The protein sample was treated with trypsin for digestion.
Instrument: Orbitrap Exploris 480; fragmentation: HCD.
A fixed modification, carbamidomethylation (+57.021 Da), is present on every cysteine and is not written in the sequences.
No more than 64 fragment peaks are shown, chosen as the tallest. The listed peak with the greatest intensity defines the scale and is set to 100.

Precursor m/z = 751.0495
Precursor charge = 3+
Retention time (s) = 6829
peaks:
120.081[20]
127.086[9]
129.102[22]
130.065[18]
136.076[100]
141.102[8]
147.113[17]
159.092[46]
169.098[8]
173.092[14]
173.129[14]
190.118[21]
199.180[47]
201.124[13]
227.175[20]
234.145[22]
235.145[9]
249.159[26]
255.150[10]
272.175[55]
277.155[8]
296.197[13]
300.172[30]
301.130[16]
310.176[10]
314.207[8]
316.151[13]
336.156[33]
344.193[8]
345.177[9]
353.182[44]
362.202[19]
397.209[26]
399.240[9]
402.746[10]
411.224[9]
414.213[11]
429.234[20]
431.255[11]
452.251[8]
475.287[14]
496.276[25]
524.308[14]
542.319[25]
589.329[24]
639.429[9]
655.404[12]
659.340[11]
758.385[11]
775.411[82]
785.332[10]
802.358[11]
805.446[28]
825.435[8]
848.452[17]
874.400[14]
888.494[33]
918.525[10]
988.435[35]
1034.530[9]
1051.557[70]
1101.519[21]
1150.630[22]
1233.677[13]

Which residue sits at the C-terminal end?
Residue: lysine (K).

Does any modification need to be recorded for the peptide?
No, there is none to report.

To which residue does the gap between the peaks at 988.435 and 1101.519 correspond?
The residue mass of leucine or isoleucine (L/I) is 113.084, which matches the gap of 113.084.

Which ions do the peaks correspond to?
147.113: y1 +K; 234.145: y2 +S; 362.202: y3 +Q; 475.287: y4 +L; 589.329: y5 +N; 775.411: y6 +W; 888.494: y7 +I; 1051.557: y8 +Y; 1150.630: y9 +V; 300.172: b2 +WI; 399.240: b3 +V; 874.400: b8; 988.435: b9 +N; 1101.519: b10 +L; 129.102: y1-H2O; 344.193: y3-H2O; 345.177: y3-NH3; 173.092: y3-NH3++; 758.385: y6-NH3; 1034.530: y8-NH3; 272.175: a2; 249.159: int YI-CO; 277.155: int YI; 301.130: int WN; 414.213: int IWN; 136.076: imm Y; 159.092: imm W

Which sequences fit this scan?
WIVSGSEDNLVYIWNLQSK
Probability: 0.99
Competing matches: none